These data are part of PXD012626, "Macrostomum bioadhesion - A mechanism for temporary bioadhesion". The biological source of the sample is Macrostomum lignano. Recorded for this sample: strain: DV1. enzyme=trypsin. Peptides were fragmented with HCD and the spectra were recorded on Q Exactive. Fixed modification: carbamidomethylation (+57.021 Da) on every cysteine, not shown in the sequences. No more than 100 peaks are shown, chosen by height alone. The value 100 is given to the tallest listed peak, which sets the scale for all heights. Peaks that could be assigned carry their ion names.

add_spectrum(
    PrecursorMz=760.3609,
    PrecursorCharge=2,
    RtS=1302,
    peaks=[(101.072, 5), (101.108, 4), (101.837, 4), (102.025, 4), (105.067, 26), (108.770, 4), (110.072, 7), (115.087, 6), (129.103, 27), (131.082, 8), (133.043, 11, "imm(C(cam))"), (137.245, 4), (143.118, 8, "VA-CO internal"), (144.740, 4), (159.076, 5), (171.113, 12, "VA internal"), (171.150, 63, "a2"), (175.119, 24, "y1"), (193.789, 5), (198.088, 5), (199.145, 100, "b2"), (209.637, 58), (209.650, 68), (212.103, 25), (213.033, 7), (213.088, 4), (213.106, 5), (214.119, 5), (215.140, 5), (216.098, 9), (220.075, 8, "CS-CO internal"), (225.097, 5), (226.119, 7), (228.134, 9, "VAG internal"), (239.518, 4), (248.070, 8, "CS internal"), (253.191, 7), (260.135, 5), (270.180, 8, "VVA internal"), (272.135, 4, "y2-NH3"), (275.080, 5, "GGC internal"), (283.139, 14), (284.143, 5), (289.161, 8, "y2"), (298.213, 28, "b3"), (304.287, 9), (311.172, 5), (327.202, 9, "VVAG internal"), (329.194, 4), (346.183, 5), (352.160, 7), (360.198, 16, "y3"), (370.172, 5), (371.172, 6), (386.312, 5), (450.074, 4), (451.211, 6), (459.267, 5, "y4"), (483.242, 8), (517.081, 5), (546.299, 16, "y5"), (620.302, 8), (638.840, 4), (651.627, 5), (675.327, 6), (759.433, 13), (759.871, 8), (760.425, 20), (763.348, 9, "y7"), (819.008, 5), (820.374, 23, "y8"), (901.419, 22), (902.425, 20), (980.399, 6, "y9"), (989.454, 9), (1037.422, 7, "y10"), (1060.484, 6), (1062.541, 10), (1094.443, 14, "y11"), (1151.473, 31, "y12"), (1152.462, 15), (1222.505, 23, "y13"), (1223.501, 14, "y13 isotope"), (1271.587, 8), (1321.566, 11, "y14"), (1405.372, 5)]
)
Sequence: VVVAGGGCGGCSVANR, 99%
Modified residues: only the fixed ones; Bond coverage: 13 of 15; From protein: Uncharacterized protein (BOX15_Mlig023963g1, A0A267FI94); Neutral mass: 1518.707 Da; Order not shown by the fragments: G10-C11